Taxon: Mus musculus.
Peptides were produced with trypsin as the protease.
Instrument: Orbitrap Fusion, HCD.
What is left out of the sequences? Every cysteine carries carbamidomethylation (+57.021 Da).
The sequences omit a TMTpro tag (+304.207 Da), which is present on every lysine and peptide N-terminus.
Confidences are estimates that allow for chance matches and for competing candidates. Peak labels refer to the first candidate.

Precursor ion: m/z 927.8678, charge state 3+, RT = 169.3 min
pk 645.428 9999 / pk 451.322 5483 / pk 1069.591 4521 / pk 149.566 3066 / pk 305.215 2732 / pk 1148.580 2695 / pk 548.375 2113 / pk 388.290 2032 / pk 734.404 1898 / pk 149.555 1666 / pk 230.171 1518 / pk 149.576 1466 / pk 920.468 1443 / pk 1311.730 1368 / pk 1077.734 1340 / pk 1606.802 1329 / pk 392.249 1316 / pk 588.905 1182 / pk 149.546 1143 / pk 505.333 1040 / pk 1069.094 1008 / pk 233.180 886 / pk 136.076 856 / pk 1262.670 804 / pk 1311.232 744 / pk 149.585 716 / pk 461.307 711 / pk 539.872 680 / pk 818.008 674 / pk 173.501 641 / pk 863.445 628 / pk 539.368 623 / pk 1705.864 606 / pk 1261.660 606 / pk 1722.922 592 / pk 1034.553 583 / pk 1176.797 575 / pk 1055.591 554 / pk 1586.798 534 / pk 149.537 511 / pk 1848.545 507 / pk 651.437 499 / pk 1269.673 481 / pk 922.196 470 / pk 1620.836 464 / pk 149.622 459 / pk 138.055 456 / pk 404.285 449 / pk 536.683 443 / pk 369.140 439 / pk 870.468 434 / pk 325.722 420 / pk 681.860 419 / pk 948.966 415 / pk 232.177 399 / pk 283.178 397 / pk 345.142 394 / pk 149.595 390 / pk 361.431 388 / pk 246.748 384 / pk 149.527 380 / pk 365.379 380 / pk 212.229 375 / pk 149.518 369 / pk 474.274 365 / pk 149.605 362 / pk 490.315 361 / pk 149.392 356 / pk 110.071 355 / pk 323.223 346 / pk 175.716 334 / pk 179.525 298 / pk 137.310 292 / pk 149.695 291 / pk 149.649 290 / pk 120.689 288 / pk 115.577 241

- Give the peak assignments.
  {"intact tag": 305.215, "TQD internal": 345.142, "b1": 392.249, "y1": 451.322, "b2": 505.333, "y4++": 539.368, "y4++ 13C": 539.872, "y2": 548.375, "y5++": 588.905, "y3": 645.428, "b5": 734.404, "b6": 863.445, "b7": 920.468, "precursor-NH3+++": 922.196, "b15++": 1069.094, "y4": 1077.734, "b9": 1148.580, "y5": 1176.797, "b10": 1261.660, "b10 13C": 1262.670}

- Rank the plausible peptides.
  SLGGDEGLDITQDVKPPK - high, 99%

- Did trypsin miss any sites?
  None present.

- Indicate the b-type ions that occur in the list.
  b1, b2, b5, b6, b7, b9, b10 and b15.